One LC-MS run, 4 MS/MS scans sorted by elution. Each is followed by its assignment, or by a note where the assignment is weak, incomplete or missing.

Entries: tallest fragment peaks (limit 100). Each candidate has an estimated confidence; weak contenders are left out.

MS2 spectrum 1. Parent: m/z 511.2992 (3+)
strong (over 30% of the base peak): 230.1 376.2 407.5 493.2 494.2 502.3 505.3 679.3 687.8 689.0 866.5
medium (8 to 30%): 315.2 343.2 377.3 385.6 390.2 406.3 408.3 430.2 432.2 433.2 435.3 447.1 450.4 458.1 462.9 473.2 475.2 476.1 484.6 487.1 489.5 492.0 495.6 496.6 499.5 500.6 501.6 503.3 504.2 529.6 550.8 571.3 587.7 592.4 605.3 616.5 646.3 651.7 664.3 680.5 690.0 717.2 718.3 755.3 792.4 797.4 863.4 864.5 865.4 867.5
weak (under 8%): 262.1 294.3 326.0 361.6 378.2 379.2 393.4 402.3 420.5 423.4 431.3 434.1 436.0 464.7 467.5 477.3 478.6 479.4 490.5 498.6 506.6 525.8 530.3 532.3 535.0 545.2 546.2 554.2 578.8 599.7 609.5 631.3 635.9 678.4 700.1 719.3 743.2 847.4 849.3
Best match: (tmt)-SDRPELTGAK(tmt) (prob. 90%)
PTMs: a TMT 6/10/11-plex tag on the N-terminus and a TMT 6/10/11-plex tag on K10; Bonds covered: 7 of 9; Source protein: Electron transfer flavoprotein subunit alpha, mitochondrial (ETFA, P13804); Location: 207-216; Taxon: Homo sapiens
Matched peaks: 505.3 (prec-H2O³⁺) | 376.2 (y1) | 407.5 (b5²⁺) | 504.2 (y3) | 605.3 (y4) | 343.2 (b4²⁺) | 473.2 (y7²⁺) | 432.2 (b2) | 718.3 (y5) | 550.8 (y8²⁺) | 571.3 (b3-NH3) | 377.3 (y1 M+1) | 578.8 (b9²⁺) | 719.3 (y5 M+1) | 847.4 (y6)

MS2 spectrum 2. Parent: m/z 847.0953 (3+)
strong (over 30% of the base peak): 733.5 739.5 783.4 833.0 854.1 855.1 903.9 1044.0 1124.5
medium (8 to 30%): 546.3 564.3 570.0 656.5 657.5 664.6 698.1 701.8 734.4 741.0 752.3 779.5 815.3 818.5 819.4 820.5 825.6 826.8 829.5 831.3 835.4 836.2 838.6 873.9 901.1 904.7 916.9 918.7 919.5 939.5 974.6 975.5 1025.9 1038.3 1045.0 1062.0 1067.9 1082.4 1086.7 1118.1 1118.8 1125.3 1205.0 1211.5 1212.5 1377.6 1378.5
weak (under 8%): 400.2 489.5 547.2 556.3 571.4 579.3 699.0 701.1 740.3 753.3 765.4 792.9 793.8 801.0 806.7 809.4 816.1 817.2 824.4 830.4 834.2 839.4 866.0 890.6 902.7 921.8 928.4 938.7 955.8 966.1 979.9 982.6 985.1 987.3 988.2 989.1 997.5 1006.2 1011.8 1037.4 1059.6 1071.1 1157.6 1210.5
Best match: no peptide assigned

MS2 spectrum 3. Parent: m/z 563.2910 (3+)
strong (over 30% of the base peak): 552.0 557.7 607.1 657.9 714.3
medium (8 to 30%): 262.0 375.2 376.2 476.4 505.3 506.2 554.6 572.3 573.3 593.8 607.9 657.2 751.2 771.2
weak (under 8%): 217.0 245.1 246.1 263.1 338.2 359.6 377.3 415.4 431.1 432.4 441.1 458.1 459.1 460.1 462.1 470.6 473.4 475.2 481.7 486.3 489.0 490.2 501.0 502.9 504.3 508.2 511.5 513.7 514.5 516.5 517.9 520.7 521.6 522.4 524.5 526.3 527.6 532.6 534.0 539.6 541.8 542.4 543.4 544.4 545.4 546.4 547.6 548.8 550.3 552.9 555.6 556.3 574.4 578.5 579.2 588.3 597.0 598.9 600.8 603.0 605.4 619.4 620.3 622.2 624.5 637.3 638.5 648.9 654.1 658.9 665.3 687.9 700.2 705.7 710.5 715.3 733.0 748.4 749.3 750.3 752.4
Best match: no confident match

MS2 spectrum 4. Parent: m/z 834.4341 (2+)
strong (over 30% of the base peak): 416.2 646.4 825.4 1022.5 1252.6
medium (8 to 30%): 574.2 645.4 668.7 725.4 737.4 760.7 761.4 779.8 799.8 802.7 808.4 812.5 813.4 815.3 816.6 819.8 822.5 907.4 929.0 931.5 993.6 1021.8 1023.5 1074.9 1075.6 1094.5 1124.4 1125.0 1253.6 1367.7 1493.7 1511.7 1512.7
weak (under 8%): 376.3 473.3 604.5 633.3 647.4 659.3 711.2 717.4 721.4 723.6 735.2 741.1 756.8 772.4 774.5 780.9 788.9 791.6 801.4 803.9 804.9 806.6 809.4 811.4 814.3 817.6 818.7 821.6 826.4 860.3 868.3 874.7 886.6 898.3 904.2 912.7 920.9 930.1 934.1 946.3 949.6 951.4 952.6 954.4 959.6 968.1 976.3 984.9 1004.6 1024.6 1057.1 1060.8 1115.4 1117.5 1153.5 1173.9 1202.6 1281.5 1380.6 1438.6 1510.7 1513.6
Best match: not identified

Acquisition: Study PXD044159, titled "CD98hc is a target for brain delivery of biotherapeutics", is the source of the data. The biological material was derived from Homo sapiens. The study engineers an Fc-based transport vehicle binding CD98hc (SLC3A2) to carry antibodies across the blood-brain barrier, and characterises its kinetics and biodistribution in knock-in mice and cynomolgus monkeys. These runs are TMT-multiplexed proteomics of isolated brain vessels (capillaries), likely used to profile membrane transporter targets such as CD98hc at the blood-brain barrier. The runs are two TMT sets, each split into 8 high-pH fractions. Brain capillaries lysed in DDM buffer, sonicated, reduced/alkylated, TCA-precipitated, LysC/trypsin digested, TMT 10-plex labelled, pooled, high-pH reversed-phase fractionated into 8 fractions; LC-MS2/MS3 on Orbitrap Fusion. Proteolysis: trypsin. Acquisition details: instrument Orbitrap Fusion, fragmentation CID. Fragments were measured at unit resolution, so match them within 0.5 m/z.